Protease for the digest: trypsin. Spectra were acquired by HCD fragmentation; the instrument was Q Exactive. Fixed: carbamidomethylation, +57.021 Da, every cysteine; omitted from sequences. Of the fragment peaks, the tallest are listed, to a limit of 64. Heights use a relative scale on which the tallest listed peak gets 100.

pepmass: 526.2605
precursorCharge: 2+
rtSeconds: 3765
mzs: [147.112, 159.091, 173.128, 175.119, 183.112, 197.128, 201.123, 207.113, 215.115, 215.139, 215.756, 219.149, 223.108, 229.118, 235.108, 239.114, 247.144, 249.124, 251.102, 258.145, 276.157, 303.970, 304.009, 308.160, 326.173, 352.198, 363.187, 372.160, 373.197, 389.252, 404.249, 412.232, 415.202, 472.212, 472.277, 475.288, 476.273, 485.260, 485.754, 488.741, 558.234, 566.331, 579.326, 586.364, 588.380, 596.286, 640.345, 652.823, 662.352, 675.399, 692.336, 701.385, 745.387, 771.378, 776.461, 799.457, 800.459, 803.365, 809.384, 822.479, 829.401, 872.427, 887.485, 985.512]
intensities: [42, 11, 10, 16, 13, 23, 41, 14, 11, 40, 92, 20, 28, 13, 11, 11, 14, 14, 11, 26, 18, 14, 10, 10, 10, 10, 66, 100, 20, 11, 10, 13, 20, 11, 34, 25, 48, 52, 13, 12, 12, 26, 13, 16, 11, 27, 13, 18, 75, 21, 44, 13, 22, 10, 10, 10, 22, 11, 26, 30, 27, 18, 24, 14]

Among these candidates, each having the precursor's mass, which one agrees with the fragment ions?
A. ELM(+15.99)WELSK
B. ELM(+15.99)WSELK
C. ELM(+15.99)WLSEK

Selected: C, ELM(+15.99)WLSEK. Matched b and y fragment ions: 4 for A, 4 for B and 6 for C.

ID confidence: near certain
Peak labels: 147.11 y1, 159.09 W immonium, 215.14 a2, 258.15 y2-18, 276.16 y2, 326.17 b3-64, 363.19 y3, 372.16 b3-18, 476.27 y4, 558.23 b4-18, 662.35 y5, 745.39 y6-64, 809.38 y6